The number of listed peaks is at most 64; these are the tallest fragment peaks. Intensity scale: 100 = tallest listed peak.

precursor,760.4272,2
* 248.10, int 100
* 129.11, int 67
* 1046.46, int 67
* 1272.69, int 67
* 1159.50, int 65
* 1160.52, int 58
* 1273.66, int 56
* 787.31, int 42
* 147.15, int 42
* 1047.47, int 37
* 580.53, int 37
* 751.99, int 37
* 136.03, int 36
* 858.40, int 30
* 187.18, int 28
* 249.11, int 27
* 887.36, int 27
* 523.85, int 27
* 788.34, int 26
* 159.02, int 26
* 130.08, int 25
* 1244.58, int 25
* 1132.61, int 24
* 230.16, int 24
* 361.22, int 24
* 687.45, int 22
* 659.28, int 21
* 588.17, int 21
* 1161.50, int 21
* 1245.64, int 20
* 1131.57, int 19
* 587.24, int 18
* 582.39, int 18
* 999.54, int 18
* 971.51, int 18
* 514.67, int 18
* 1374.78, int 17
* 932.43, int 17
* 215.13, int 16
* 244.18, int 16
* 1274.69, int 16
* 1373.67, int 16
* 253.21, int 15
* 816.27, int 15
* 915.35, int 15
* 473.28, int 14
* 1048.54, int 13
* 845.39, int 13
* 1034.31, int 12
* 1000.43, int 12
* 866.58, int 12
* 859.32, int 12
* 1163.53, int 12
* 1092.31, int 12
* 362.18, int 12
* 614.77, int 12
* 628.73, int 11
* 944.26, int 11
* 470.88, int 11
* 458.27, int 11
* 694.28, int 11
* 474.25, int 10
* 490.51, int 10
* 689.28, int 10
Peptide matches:
1) LREFLEGSNLITK: 99%
Chemical formula: C68H114N18O21
Explained intensity: 54%
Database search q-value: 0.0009
From protein: SLIT-ROBO Rho GTPase-activating protein 1 (Srgap1, Q91Z69)
Position in protein: 443-455
Interpreted peaks:
y1-H2O 129.11
y1 147.15
y2-H2O 230.16
y2 248.10
b2-NH3 253.21
y3 361.22
y4 474.25
b9(2+) 523.85
b10(2+) 580.53
y5 588.17
b5 659.28
b12(2+) 687.45
b7 845.39
b8-NH3 915.35
b8 932.43
b9 1046.46
b9 iso1 1047.47
a10 1131.57
b10 1159.50
b10 iso1 1160.52
b11 1272.69
b11 iso1 1273.66
b12 1373.67
b12 iso1 1374.78

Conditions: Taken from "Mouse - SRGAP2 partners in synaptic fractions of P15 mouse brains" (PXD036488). The specimen is from Mus musculus. Sample details: strain: Swiss; material: brain synaptic membrane fraction; time: postnatal day 15; extract: co-immunoprecipitation, on-bead tryptic digest. Protease: trypsin. Measured on Orbitrap Fusion (HCD). Fragment masses are of low resolution, good to about 0.5 m/z.